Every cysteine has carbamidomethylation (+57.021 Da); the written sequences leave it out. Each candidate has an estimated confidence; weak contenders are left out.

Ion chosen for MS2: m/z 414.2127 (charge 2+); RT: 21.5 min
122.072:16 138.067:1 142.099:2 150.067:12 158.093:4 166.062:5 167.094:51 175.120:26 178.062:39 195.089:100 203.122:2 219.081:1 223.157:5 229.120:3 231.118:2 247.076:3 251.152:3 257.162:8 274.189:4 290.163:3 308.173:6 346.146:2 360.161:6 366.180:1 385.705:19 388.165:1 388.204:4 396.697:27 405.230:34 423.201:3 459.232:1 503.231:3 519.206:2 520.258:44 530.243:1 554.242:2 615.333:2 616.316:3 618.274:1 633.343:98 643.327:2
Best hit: GHLDMVR
Certainty: 99%
Monoisotopic mass: 826.4120 Da
Precursor error: -1.3 ppm
Share of listed intensity explained: 80%
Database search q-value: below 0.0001
Source protein: Ankyrin repeat domain-containing protein 17 isoform X1 (LOC113496677, A0A7E5VUF2)
Protein positions: 374-380
Neutral mass: 826.411 Da
Residues whose order the peaks leave open: none
Ion assignments:
158.093 → y1-NH3
167.094 → a2
175.120 → y1
195.089 → b2
203.122 → int. MV-CO
219.081 → int. DM-CO
223.157 → int. HL-CO
229.120 → int. LD
231.118 → int. MV
247.076 → int. DM
251.152 → int. HL
257.162 → y2-NH3
274.189 → y2
290.163 → b3-H2O
308.173 → b3
346.146 → int. DMV
360.161 → int. LDM
366.180 → int. HLD
385.705 → y6++
388.204 → y3-NH3
405.230 → y3
423.201 → b4
459.232 → int. LDMV
503.231 → y4-NH3
520.258 → y4
554.242 → b5
615.333 → y5-H2O
616.316 → y5-NH3
633.343 → y5

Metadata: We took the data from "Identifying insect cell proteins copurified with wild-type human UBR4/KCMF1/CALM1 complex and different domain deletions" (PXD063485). Sample from Trichoplusia ni. Conditions of this sample: strain: High Five cells; material: purified recombinant human UBR4/KCMF1/CALM1 complex with copurified insect proteins; extract: HisTrap affinity and size-exclusion purification. The sample was digested using trypsin. These are HCD spectra acquired on Orbitrap Exploris 480.